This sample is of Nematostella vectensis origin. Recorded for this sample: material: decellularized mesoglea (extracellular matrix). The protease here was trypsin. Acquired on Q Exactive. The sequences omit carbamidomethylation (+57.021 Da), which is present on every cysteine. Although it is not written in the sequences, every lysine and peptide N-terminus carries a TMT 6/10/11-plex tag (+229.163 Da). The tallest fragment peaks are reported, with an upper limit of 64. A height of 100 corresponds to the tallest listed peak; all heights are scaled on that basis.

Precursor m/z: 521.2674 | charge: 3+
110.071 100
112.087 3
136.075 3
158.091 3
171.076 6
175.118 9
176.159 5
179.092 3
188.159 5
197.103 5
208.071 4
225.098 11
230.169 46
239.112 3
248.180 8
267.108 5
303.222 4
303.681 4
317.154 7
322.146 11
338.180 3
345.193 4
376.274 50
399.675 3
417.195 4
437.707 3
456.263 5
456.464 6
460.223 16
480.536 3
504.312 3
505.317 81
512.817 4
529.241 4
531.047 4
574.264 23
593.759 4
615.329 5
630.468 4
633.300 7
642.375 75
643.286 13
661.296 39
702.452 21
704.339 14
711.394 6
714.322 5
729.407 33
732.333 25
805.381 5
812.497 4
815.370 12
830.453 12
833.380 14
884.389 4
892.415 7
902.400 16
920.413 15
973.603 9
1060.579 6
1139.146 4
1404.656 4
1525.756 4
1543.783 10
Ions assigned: 376.27 y1 +K, 505.32 y2 +E, 642.38 y3 +H, 729.41 y4 +S, 830.45 y5 +T, 345.19 b1 +D, 460.22 b2 +D, 574.26 b3 +N, 661.30 b4 +S, 732.33 b5 +A, 833.38 b6 +T, 920.41 b7 +S, 529.24 b8++ +H, 593.76 b9++ +E, 711.39 y4-H2O, 643.29 b4-H2O, 714.32 b5-H2O, 815.37 b6-H2O, 902.40 b7-H2O, 633.30 a4, 704.34 a5, 805.38 a6, 892.42 a7, 197.10 SH-CO internal, 225.10 SH internal, 239.11 HE-CO internal, 267.11 HE internal, 110.07 immonium H, 230.17 tag ion
Candidate: DDNSATSHEK
Confidence: almost certain, 99%
Share of listed intensity explained: 78%; Bonds covered: 9 of 9; Source protein: RRM domain-containing protein (NEMVEDRAFT_v1g119483, A7SIF0); Protein's organism: Nematostella vectensis; Residues the ladder does not order: none